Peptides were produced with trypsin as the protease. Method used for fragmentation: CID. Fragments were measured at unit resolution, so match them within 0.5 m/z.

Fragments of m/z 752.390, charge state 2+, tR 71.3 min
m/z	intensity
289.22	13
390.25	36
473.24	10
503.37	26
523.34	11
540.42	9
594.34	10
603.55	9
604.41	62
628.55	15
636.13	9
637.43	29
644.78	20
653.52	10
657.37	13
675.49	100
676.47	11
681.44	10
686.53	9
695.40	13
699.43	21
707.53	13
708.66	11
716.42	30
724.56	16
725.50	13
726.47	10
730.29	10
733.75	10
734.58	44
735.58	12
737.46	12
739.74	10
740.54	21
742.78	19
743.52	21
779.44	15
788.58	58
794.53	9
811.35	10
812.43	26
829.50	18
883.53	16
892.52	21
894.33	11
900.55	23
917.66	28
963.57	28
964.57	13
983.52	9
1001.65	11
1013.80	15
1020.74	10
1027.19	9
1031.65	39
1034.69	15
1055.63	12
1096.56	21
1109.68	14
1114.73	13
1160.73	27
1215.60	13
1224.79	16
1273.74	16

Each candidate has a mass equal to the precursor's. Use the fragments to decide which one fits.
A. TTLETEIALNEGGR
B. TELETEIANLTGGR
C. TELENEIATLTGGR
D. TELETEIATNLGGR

Candidate C. How many b and y ions match? 7 for A, 11 for B, 18 for C and 7 for D.

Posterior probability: 0.90
Assignments: y3 +GGR at 289.22, y4 +T at 390.25, y5 +L at 503.37, y6 +T at 604.41, y7 +A at 675.49, y8 +I at 788.58, y9 +E at 917.66, y10 +N at 1031.65, y11 +E at 1160.73, y12 +L at 1273.74, y12++ at 637.43, b4 at 473.24, b6 +NE at 716.42, b7 +I at 829.50, b8 +A at 900.55, b9 +T at 1001.65, b10 +L at 1114.73, b6-NH3 at 699.43, b7-NH3 at 812.43, b8-NH3 at 883.53, b9-H2O at 983.52, b10-H2O at 1096.56, p-H2O++ at 743.52, y7 iso1 at 676.47